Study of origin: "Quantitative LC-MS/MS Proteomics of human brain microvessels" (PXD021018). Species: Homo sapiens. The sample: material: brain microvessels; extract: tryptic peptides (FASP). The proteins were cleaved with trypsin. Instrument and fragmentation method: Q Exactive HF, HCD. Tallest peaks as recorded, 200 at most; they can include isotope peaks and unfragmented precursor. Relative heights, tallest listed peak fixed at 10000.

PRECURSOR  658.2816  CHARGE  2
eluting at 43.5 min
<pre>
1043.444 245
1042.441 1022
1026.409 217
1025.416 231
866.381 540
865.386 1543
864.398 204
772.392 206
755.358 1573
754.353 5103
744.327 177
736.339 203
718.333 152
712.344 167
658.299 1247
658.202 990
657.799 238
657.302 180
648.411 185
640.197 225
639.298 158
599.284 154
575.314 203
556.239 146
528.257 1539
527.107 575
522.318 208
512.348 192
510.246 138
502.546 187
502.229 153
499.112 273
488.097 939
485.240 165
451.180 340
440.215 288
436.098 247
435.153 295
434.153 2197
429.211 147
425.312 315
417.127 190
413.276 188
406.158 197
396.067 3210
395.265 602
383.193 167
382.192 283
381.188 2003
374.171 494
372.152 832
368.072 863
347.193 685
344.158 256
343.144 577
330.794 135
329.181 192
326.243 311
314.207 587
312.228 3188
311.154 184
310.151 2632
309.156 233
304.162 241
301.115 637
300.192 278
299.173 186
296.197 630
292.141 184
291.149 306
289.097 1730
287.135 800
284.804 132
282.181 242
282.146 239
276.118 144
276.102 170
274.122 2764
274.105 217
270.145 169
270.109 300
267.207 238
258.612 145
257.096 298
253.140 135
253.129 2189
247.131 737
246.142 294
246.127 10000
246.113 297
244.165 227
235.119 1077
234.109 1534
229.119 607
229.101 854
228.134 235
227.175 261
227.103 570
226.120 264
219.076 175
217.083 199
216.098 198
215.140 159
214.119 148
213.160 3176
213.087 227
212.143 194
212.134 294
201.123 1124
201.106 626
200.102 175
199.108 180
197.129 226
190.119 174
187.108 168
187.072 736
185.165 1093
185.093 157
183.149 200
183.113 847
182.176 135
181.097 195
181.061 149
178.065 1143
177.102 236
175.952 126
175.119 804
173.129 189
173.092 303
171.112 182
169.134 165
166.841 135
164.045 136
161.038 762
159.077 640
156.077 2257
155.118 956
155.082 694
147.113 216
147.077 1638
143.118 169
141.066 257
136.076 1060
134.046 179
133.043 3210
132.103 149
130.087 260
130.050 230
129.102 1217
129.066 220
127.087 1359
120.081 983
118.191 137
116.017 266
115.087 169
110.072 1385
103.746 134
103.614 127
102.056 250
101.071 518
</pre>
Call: C(cam)LC(cam)QPEFAGPH (99%)
Molecular formula: C56H82N16O17S2; Bonds covered: 8 of 10; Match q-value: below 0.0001; Protein: Laminin subunit alpha-5 (LAMA5, O15230); Organism: Homo sapiens; Measured neutral mass: 1314.549 Da
Fragment ions: 156.077 y1; 253.129 y2; 310.151 y3; 381.188 y4; 528.257 y5; 754.353 y7; 1042.441 y9; 274.122 b2; 434.153 b3; 235.119 y2-H2O; 292.141 y3-H2O; 736.339 y7-H2O; 864.398 y8-H2O; 865.386 y8-NH3; 1025.416 y9-NH3; 133.043 a1; 246.127 a2; 406.158 a3; 127.087 GP-CO internal; 129.066 AG internal; 155.082 GP internal; 199.108 PE-CO internal; 226.120 QP internal; 227.103 PE internal; 289.097 C(cam)Q internal; 374.171 PEF internal; 502.229 QPEF internal; 599.284 PEFAGP internal; 101.071 immonium Q; 102.056 immonium E; 110.072 immonium H; 120.081 immonium F; 134.046 a1 isotope; 247.131 a2 isotope; 311.154 y3 isotope; 382.192 y4 isotope; 435.153 b3 isotope; 755.358 y7 isotope; 1043.444 y9 isotope